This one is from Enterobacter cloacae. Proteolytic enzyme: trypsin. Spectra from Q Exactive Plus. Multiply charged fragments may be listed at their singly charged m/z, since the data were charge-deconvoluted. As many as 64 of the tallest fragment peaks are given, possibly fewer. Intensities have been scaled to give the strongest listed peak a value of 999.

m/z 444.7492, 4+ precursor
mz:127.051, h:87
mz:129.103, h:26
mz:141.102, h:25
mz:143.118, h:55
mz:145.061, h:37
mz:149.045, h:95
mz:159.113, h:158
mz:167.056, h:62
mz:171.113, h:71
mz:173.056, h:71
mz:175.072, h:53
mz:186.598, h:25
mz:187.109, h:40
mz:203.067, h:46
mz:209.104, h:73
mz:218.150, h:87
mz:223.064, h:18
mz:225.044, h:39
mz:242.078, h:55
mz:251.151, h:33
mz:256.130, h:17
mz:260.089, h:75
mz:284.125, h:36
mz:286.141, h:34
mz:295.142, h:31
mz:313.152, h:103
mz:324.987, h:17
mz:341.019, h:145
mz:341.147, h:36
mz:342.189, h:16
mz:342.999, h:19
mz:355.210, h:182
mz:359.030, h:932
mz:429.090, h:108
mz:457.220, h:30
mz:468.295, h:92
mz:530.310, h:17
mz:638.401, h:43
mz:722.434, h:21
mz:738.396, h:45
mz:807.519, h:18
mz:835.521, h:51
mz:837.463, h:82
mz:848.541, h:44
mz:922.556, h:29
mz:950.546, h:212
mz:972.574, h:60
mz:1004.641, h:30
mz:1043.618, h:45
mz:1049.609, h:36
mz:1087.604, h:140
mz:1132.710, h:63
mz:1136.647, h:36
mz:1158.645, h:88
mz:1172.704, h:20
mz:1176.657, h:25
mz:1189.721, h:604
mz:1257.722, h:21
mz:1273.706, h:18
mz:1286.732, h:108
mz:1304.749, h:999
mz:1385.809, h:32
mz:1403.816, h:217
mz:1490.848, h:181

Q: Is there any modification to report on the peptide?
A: No.

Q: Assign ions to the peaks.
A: 129.103 [y(1)-H2O], 143.118 [a(2)], 145.061 [internal-GD-CO], 159.113 [internal-SV-CO], 171.113 [b(2)], 173.056 [internal-GD], 175.072 [internal-DS-CO], 187.109 [internal-SV], 203.067 [internal-DS], 209.104 [internal-HA], 218.150 [y(2)], 242.078 [internal-GDS-H2O], 251.151 [internal-IH], 260.089 [internal-GDS], 286.141 [b(3)], 342.189 [internal-GQR], 355.210 [y(3)], 457.220 [internal-DGQR], 468.295 [y(4)], 638.401 [y(6)], 848.541 [y(8)], 1004.641 [y(9)], 1132.710 [y(10)], 1172.704 [y(11)-NH3], 1189.721 [y(11)], 1286.732 [y(12)-H2O], 1304.749 [y(12)], 1385.809 [y(13)-H2O], 1403.816 [y(13)], 1490.848 [y(14)]

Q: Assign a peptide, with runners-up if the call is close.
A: LGDSVDGQRPLAVIHAK (very strong, 99%)

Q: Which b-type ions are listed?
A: b2 and b3.

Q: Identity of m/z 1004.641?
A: m/z 1004.641 represents y(9), namely the last 9 residues (RPLAVIHAK), charge 1+.